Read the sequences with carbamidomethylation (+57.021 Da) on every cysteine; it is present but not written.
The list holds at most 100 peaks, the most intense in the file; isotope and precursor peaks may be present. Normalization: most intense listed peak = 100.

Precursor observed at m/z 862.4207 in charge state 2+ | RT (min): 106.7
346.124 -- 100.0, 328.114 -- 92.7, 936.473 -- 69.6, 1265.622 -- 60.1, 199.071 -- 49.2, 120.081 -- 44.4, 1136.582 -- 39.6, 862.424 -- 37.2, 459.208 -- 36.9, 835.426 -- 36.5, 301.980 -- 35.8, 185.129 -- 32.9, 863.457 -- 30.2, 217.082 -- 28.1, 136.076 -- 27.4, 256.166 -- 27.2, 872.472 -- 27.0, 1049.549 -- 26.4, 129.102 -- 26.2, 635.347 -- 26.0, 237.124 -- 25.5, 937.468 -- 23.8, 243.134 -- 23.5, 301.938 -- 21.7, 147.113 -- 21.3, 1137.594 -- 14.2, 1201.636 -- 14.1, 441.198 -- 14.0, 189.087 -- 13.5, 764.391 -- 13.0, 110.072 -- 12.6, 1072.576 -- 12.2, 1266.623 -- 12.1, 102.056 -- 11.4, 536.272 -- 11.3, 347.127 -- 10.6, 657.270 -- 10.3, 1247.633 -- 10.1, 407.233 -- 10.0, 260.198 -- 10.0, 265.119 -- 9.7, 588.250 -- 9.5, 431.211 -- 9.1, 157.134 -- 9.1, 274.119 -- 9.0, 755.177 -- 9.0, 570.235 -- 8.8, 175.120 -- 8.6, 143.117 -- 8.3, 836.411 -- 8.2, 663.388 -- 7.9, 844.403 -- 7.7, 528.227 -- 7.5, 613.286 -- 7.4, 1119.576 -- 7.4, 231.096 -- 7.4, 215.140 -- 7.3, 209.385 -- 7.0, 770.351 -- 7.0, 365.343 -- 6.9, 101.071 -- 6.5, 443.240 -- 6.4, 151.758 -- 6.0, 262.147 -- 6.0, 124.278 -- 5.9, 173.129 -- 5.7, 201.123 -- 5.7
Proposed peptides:
* DTEIESLTAEVEM[Oxidation]LK [firm, 99%]
Modified residues: oxidation on M13
Calculated monoisotopic mass: 1722.8233 Da
Peak annotations: 102.06 immonium E, 129.10 y1-H2O, 147.11 y1, 173.13 int. SL-CO, 189.09 a2, 199.07 b2-H2O, 201.12 int. SL, 215.14 int. LT, 217.08 b2, 231.10 int. TE, 243.13 int. EI, 260.20 y2, 328.11 b3-H2O, 346.12 b3, 347.13 b3 isotope, 407.23 y3, 431.21 a4, 441.20 b4-H2O, 459.21 b4, 536.27 y4, 570.24 b5-H2O, 588.25 b5, 635.35 y5, 657.27 b6-H2O, 764.39 y6, 770.35 b7-H2O, 835.43 y7, 862.42 precursor++, 872.47 y8-CH4SO, 936.47 y8, 937.47 y8 isotope, 1049.55 y9, 1119.58 y10-NH3, 1136.58 y10, 1137.59 y10 isotope, 1201.64 y11-CH4SO, 1247.63 y11-H2O, 1265.62 y11, 1266.62 y11 isotope

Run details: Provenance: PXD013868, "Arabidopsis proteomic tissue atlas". Species: Arabidopsis thaliana. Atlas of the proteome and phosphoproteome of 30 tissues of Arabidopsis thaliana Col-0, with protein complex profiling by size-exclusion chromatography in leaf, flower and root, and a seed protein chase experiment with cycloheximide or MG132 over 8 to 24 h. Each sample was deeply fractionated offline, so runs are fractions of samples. The sample: strain: Columbia-0; genotype: wild type. Digestion: trypsin. For these measurements the instrument was Q Exactive HF and fragmentation was done by HCD.